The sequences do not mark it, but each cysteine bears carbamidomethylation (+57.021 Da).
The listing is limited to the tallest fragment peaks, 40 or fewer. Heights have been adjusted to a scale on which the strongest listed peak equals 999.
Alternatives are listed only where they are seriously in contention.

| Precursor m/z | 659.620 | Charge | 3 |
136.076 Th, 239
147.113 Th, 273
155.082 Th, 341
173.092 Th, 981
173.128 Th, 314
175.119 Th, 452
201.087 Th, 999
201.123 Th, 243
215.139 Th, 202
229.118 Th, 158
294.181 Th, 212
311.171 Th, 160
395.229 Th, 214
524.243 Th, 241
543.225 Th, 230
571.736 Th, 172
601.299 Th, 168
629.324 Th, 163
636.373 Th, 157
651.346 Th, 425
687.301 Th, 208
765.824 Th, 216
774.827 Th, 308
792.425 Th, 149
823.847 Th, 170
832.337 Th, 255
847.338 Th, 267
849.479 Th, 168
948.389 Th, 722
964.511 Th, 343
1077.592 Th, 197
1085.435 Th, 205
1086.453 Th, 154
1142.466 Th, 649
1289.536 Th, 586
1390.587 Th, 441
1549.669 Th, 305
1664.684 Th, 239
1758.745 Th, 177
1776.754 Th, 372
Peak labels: 136.076 [Y immonium], 173.092 [a2], 175.119 [y1], 201.087 [b2], 201.123 [internal LD-CO], 229.118 [internal LD], 524.243 [y4], 543.225 [y8 2+], 571.736 [y9 2+], 687.301 [y5], 765.824 [y13-H2O 2+], 774.827 [y13 2+], 823.847 [y14-NH3 2+], 832.337 [y14 2+], 847.338 [y6], 948.389 [y7], 1085.435 [y8], 1142.466 [y9], 1289.536 [y10], 1390.587 [y11], 1758.745 [y15-H2O], 1776.754 [y15]
Suggested sequence: AELDSATFGHTCYSFDR 99%
Modifications: only the fixed ones; Share of listed intensity explained: 66%; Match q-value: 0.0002; Source protein: Orotate phosphoribosyltransferase (BJF96_g144, A0A2J8CHD8); Position in protein: 96-112; Organism: Verticillium dahliae; Measured neutral mass: 1975.838 Da; Peptide ends: one end was not made by the enzyme; Order taken from the database: A1-E2, S5-A6, S14-D16

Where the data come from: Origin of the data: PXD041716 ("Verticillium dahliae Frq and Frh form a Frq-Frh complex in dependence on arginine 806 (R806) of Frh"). Species of origin: Verticillium dahliae JR2. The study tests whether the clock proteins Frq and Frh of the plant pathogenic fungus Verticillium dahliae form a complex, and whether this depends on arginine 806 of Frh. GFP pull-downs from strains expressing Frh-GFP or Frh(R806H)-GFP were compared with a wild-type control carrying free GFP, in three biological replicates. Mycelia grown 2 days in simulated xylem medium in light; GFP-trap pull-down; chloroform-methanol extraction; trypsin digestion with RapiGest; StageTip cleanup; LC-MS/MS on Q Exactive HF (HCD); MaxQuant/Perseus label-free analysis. Sample details: strain: JR2; material: mycelium; medium: simulated xylem medium; time: 2 days; extract: GFP pull-down eluate. The protease used was trypsin. Acquisition instrument: Q Exactive HF. Fragment m/z values are singly charged equivalents where a charge could be assigned, and as recorded otherwise.